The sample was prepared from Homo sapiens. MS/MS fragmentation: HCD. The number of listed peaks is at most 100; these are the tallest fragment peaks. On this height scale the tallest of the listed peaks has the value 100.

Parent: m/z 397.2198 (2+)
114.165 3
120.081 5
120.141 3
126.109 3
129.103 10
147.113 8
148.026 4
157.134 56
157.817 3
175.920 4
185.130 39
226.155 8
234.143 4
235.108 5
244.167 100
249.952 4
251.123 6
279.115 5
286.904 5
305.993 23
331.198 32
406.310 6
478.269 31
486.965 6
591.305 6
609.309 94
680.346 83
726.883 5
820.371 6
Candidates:
#1 LAMFSPK | secure
Molecular formula: C37H60N8O9S; Precursor error: +5.9 ppm; Backbone bonds with an ion: 6 of 6; Species: Homo sapiens; Precursor neutral mass: 792.425 Da; Residues the ladder does not order: none
Fragment ions:
y2	244.167
y5	609.309
y6	680.346
a2	157.134
b2	185.130
y3	331.198
y4	478.269
y1-H2O	129.103
y2-H2O	226.155
y1	147.113
internal MF-CO	251.123
internal MF	279.115
F immonium	120.081
internal FS	235.108